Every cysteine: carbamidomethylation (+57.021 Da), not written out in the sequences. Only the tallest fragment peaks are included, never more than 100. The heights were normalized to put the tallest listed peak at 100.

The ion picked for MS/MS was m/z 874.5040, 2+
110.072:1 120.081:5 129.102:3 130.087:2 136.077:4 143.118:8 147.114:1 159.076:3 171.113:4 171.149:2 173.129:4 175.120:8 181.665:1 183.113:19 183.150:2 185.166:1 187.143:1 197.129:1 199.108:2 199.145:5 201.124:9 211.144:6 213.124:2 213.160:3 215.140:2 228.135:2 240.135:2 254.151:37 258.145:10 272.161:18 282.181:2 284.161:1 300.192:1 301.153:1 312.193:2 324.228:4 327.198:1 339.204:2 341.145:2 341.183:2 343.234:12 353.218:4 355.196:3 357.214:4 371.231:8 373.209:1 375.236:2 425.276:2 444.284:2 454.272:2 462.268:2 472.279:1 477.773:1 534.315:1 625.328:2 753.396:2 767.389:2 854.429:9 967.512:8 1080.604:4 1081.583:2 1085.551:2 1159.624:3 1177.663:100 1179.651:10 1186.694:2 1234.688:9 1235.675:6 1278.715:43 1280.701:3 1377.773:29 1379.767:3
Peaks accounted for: 175.12 is y1 | 375.24 is y3 | 462.27 is y4 | 625.33 is y5 | 753.40 is y6 | 854.43 is y7 | 967.51 is y8 | 1080.60 is y9 | 1177.66 is y10 | 1278.72 is y11 | 1377.77 is y12 | 201.12 is b2 | 272.16 is b3 | 371.23 is b4 | 183.11 is b2-H2O | 254.15 is b3-H2O | 353.22 is b4-H2O | 173.13 is a2 | 343.23 is a4 | 143.12 is internal AV-CO | 159.08 is internal SA | 171.11 is internal AV | 171.15 is internal VV-CO | 183.15 is internal PL-CO | 187.14 is internal LT-CO | 197.13 is internal LT-H2O | 199.11 is internal TP | 199.15 is internal VV | 211.14 is internal PL | 215.14 is internal LT | 240.14 is internal SAV-H2O | 258.15 is internal SAV | 282.18 is internal VVT-H2O | 300.19 is internal VVT | 312.19 is internal TPL | 324.23 is internal PLL | 357.21 is internal SAVV | 425.28 is internal TPLL | 136.08 is Imm-Y
Proposed peptide: LSAVVTPLLTQYSSIR
Estimated confidence: 99%
Also possible: none in contention
Calculated monoisotopic mass: 1746.9880 Da; Explained intensity: 82%; Cleavages seen: 13 of 15; Observed mass: 1746.993 Da; Order taken from the database: L1-S2, S14-I15

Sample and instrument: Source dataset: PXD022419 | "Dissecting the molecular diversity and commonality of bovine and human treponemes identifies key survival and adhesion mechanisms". Digested with trypsin. Which instrument? Q Exactive.